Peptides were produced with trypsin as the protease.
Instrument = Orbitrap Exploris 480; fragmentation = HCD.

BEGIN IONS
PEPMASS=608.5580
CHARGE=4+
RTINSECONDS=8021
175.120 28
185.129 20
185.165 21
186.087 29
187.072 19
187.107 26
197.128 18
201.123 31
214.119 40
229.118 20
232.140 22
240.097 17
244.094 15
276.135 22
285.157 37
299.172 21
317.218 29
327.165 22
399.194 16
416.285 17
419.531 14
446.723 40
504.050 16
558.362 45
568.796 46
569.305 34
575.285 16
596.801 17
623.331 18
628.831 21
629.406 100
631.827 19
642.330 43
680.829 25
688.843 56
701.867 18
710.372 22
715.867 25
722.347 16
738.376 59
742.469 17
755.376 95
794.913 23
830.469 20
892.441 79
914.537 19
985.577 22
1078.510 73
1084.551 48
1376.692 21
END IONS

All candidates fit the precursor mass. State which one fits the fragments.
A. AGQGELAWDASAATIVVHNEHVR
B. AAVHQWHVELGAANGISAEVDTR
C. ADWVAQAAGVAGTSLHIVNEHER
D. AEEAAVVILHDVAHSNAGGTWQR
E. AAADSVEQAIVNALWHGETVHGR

Answer E: AAADSVEQAIVNALWHGETVHGR. Compare the matched b and y ions: 1 for A, 3 for B, 2 for C, 1 for D and 14 for E.

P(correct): 0.99
Ion assignments:
755.376,y7+
892.441,y8+
1078.510,y9+
738.376,y13++
688.843,y12++
446.723,y8++
214.119,b3+
285.157,y5++
569.305,y5+
201.123,TV internal
186.087,NA internal
175.120,y1+
187.107,SV internal
794.913,y14++
232.140,y2+
1376.692,y12+
299.172,NAL internal
185.129,AI internal
229.118,VE internal
631.827,y11++
187.072,AD internal
Probable co-eluting peptide: EEIKEVLAGDIAAAVGLK, 3+, precursor 609.35. Ions: y3+ 317.218, y4+ 416.285, y6+ 558.362, b10+ 1084.551